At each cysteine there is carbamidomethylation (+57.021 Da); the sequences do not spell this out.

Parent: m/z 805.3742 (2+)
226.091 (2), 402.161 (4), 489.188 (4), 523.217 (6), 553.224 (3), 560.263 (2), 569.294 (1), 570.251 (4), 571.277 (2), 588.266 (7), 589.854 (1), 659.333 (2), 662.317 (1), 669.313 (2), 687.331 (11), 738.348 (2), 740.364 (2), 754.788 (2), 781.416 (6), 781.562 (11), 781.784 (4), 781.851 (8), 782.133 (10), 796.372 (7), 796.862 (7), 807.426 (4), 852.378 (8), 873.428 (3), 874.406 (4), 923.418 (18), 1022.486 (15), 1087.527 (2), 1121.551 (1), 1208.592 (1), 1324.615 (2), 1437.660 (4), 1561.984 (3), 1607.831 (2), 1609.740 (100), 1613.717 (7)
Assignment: ATNDSVVADK(hib)SCEK
Confidence in the match: probable, 90%
Molecular formula: C64H108N18O28S
Precursor error: +2.3 ppm
Share of listed intensity explained: 72%
Bonds covered: 8 of 13
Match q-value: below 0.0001
Organism: Mus musculus
Observed mass: 1608.734 Da
Stretches of unproven order: A1-T2, D9-K10, S11-K14
What each peak is: {"402.161": "b4", "489.188": "b5", "523.217": "y4", "570.251": "b6-H2O", "588.266": "b6", "659.333": "a7", "662.317": "y11++", "669.313": "b7-H2O", "687.331": "b7", "740.364": "b8-H2O", "796.372": "precursor-H2O++", "796.862": "precursor-NH3++", "852.378": "y6", "923.418": "y7", "1022.486": "y8", "1087.527": "b10", "1121.551": "y9", "1208.592": "y10", "1437.660": "y12", "1609.740": "precursor"}

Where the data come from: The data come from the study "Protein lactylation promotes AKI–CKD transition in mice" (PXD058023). The sample was taken from Mus musculus. Sample details: material: kidney. Proteins were cut into peptides with trypsin. Measured on timsTOF Pro. Fragments with a clear isotope pattern were recalculated as singly charged ions.